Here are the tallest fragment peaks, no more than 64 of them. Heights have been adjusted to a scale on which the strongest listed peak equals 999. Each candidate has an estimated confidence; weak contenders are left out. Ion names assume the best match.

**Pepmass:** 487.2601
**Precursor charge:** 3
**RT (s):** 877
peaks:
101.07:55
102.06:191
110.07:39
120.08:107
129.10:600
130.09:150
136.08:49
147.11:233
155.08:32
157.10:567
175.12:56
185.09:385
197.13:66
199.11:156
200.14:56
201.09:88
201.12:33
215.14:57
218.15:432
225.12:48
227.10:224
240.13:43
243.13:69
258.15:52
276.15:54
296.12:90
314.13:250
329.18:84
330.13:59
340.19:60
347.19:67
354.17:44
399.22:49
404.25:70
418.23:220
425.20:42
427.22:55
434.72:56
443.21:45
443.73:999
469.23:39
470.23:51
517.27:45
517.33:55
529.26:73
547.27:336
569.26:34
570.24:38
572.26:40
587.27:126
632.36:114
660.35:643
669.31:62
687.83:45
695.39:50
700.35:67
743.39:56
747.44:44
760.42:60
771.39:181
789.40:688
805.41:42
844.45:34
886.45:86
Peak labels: 147.11 y1 +K | 276.15 y2 +E | 404.25 y3 +K | 517.33 y4 +I | 632.36 y5 +D | 760.42 y6 +Q | 200.14 b2 +KA | 329.18 b3 +E | 587.27 b5 +EE | 700.35 b6 +L | 129.10 y1-H2O | 130.09 y1-NH3 | 258.15 y2-H2O | 743.39 y6-NH3 | 569.26 b5-H2O | 570.24 b5-NH3 | 101.07 imm. Q | 102.06 imm. E
Call: KAEEELQDIKEK [90%]
Mods: none
Elemental formula: C62H106N16O24
Theoretical neutral mass: 1458.7566 Da
Share of listed intensity explained: 23%
Bonds covered: 9 of 11
Protein's organism: Homo sapiens
Precursor neutral mass: 1458.758 Da
Order taken from the database: K1-A2

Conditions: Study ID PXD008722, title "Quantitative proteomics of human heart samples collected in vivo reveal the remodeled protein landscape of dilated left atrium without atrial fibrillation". The sample originates from Homo sapiens. The sample: material: right atrium biopsy; clinical group: mitral valve regurgitation; fraction: 5. The peptides come from proteins digested with trypsin. These are HCD spectra acquired on Q Exactive.